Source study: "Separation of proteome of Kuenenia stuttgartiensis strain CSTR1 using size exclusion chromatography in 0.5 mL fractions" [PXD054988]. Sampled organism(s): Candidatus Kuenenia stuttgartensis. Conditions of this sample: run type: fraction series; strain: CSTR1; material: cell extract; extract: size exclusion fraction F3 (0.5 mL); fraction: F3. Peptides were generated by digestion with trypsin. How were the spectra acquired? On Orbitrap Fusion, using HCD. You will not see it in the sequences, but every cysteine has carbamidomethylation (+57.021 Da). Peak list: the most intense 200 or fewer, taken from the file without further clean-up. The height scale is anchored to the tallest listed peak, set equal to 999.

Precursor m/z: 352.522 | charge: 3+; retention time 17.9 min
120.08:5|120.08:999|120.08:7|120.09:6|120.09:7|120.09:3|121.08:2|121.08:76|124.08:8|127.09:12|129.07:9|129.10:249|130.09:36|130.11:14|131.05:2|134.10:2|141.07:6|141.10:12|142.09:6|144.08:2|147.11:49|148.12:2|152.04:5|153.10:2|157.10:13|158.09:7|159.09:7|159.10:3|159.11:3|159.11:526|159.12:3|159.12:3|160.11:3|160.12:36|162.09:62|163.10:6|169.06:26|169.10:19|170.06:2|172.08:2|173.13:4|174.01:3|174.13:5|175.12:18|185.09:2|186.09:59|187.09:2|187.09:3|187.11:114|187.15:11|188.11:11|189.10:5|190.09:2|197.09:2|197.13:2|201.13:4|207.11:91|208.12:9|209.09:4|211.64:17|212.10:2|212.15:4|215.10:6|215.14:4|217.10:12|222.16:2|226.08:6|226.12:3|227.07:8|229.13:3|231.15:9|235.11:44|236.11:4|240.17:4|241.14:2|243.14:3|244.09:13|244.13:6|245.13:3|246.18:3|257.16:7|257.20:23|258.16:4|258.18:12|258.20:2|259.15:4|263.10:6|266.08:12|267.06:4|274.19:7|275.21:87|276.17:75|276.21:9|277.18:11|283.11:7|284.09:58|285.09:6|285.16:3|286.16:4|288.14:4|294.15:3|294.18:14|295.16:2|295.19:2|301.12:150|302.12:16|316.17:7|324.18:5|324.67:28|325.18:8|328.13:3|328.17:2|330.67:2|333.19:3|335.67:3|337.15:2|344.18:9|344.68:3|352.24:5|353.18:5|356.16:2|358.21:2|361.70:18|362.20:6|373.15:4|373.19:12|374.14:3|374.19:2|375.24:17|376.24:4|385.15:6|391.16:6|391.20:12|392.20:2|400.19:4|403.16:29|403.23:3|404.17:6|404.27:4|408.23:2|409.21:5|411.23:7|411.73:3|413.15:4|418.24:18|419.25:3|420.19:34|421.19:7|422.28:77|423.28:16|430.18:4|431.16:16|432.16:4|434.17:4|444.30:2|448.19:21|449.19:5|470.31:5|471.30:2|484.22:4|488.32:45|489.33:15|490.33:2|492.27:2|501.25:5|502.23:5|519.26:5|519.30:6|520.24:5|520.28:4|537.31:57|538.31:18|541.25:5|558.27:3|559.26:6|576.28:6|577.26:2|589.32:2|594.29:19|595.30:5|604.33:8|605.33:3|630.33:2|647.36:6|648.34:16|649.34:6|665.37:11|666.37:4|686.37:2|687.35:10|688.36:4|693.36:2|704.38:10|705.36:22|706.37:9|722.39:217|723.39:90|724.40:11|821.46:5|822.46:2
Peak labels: 147.11 y1, 275.21 y2, 422.28 y3, 211.64 y3++, 537.31 y4, 665.37 y5, 333.19 y5++, 722.39 y6, 361.70 y6++, 821.46 y7, 411.23 y7++, 235.11 b2, 391.20 b4, 519.26 b5, 129.10 y1-H2O, 130.09 y1-NH3, 257.20 y2-H2O, 258.18 y2-NH3, 404.27 y3-H2O, 519.30 y4-H2O, 520.28 y4-NH3, 647.36 y5-H2O, 648.34 y5-NH3, 324.18 y5-H2O++, 324.67 y5-NH3++, 704.38 y6-H2O, 705.36 y6-NH3, 217.10 b2-H2O, 316.17 b3-H2O, 373.19 b4-H2O, 501.25 b5-H2O, 502.23 b5-NH3, 207.11 a2, 157.10 internal VG, 158.09 internal GQ-CO, 159.11 internal SV-CO, 169.10 internal SV-H2O, 186.09 internal GQ, 187.11 internal SV, 226.12 internal SVG-H2O, 244.09 internal QD, 244.13 internal SVG, 263.10 internal DF, 276.17 internal FK, 285.16 internal VGQ, 301.12 internal GQD, 391.16 internal QDF, 400.19 internal VGQD, 448.19 internal GQDF, 120.08 imm F, 130.11 y1-H2O isotope, 148.12 y1 isotope, 187.09 internal GQ isotope, 188.11 internal SV isotope, 208.12 a2 isotope, 212.15 y3++ isotope, 236.11 b2 isotope, 258.20 y2-H2O isotope, 276.21 y2 isotope, 277.18 internal FK isotope, 302.12 internal GQD isotope, 325.18 y5-NH3++ isotope, 362.20 y6++ isotope, 374.19 b4-H2O isotope, 392.20 b4 isotope, 411.73 y7++ isotope, 423.28 y3 isotope, 449.19 internal GQDF isotope, 538.31 y4 isotope, 649.34 y5-NH3 isotope, 666.37 y5 isotope, 706.37 y6-NH3 isotope, 723.39 y6 isotope, 724.40 y6 2nd isotope, 822.46 y7 isotope
Candidate: FSVGQDFKK, probability 0.99
Mods: none
Monoisotopic mass: 1054.5447 Da
Backbone bonds with an ion: 7 of 8
From protein: DNA-binding protein HU-alpha (hup, Q1Q4Q2)
Residues: 79-87
Protein's organism: Kuenenia stuttgartiensis
Neutral mass: 1054.544 Da
Order taken from the database: F1-S2